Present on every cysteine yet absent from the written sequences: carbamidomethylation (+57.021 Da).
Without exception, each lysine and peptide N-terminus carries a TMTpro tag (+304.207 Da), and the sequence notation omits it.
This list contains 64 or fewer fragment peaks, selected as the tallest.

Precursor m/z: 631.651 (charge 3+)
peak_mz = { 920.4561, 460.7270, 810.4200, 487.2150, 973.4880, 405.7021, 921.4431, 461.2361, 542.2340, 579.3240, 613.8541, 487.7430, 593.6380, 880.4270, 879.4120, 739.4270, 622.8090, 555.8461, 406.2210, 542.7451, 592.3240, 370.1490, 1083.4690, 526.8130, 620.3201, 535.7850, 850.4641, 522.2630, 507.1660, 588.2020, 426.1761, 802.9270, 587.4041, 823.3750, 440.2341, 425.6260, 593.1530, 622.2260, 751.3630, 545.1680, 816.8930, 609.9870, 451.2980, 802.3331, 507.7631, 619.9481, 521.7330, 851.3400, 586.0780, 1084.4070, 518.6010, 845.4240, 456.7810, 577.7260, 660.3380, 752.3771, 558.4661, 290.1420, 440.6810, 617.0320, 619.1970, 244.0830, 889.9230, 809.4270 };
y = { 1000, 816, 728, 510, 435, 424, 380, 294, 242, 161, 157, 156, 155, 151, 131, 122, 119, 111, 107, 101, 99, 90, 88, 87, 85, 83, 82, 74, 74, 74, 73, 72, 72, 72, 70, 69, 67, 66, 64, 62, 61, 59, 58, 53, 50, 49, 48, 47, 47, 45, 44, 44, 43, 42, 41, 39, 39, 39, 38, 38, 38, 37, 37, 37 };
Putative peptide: SAEFAYPYEQLDR, almost certain, 99%
Elemental formula: C80[13C]7H126N18[15N]2O27
Calculated mass: 1891.9277 Da
Bond coverage: 7 of 12
Protein match: Alpha-mannosidase (KY5_7387, A0A291QLT5)
Precursor neutral mass: 1891.931 Da
Fragment assignments: y7+ = 920.4561 | y7++ = 460.7270 | b5+ = 810.4200 | b6+ = 973.4880 | y7++ isotope = 461.2361 | b3+ = 592.3240 | y8+ = 1083.4690 | y6+ = 823.3750 | y12++ = 751.3630 | y5+ = 660.3380 | y2+ = 290.1420

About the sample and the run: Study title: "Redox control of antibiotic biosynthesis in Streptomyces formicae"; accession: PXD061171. The specimen is from Streptomyces formicae. Sample details: material: whole-cell biomass; medium: SFM agar; time: 5 days growth. The sample was digested using trypsin. Fragment spectra were generated by CID and measured on Orbitrap Eclipse.